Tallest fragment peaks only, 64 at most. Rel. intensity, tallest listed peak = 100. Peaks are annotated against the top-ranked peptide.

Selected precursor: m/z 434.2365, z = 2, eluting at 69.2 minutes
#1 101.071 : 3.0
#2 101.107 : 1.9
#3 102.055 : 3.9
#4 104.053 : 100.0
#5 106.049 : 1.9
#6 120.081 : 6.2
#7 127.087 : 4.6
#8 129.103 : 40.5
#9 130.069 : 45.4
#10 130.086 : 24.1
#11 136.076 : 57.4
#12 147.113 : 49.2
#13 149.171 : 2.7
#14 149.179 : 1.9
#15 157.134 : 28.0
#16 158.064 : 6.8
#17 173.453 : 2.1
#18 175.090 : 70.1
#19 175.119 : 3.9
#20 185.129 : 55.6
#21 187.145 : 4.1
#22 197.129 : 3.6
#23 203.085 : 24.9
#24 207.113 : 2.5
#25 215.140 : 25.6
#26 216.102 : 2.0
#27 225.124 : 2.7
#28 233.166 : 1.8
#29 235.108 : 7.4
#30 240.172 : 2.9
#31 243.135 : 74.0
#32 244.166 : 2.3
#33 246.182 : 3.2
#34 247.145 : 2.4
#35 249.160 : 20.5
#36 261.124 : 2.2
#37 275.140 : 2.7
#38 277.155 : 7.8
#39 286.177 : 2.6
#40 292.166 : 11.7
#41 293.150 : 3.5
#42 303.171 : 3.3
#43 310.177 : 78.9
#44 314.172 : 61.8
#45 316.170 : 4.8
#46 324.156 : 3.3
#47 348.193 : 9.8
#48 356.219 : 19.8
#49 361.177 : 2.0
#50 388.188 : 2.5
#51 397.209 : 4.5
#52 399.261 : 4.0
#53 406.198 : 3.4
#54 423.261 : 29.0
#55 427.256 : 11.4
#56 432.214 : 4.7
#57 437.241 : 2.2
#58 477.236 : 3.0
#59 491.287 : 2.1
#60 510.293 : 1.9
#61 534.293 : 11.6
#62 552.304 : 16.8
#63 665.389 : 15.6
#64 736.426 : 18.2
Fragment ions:
- 147.11: y(1)
- 310.18: y(2)
- 423.26: y(3)
- 552.30: y(4)
- 665.39: y(5)
- 736.43: y(6)
- 203.09: b(2)
- 316.17: b(3)
- 129.10: y(1)-H2O
- 130.09: y(1)-NH3
- 292.17: y(2)-H2O
- 293.15: y(2)-NH3
- 534.29: y(4)-H2O
- 175.09: a(2)
- 157.13: AL-CO internal
- 185.13: AL internal
- 215.14: LE-CO internal
- 225.12: LE-H2O internal
- 243.14: LE internal
- 249.16: LY-CO internal
- 277.16: LY internal
- 314.17: ALE internal
- 356.22: LEL internal
- 388.19: ELY-H2O internal
- 406.20: ELY internal
- 427.26: ALEL internal
- 101.11: imm K
- 102.06: imm E
- 104.05: imm M
- 136.08: imm Y
Shortlist: {"MALELYK": "confident"}
Mods: none; Chemical formula: C40H66N8O11S; Calculated monoisotopic mass: 866.4572 Da; Precursor mass error: +1.5 ppm; Intensity explained: 85%; Cleavages seen: 6 of 6; Neutral mass: 866.458 Da

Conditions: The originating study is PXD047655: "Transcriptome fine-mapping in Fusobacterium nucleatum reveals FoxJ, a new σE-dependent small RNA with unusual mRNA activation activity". organism=Fusobacterium nucleatum subsp. nucleatum ATCC 23726. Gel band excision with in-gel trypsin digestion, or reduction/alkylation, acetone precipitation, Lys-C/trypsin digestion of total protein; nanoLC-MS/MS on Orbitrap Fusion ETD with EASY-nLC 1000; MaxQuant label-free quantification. Sample conditions: strain: ATCC 23726; material: cells; genome: NZ_CP028109.1. The protein sample was treated with trypsin for digestion. How were the spectra acquired? On Orbitrap Fusion, using HCD.